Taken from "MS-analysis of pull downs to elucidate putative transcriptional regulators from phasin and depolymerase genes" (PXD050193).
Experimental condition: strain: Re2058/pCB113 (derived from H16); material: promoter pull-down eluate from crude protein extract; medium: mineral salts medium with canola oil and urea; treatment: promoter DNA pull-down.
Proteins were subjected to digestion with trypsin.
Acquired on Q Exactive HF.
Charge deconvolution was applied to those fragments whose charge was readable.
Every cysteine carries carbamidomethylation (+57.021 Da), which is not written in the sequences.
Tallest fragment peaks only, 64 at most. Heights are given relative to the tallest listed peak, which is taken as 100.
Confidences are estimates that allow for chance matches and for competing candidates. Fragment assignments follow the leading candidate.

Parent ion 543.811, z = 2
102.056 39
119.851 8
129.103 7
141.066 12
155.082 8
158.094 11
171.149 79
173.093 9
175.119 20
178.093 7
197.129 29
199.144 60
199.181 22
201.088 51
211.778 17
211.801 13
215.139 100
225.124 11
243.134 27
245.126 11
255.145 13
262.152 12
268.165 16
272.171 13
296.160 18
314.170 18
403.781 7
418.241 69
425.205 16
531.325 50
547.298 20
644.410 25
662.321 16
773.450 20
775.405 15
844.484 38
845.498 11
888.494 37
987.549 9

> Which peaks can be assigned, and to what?
175.119 = y1, 262.152 = y2, 418.241 = y4, 531.325 = y5, 644.410 = y6, 773.450 = y7, 844.484 = y8, 243.134 = b2, 314.170 = b3, 158.094 = y1-NH3, 245.126 = y2-NH3, 225.124 = b2-H2O, 296.160 = b3-H2O, 425.205 = b4-H2O, 102.056 = a1, 215.139 = a2, 173.093 = int(AE-CO), 201.088 = int(AE)

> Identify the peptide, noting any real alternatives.
ELAELLGVSR
Confidence: 99%
Competing matches: none found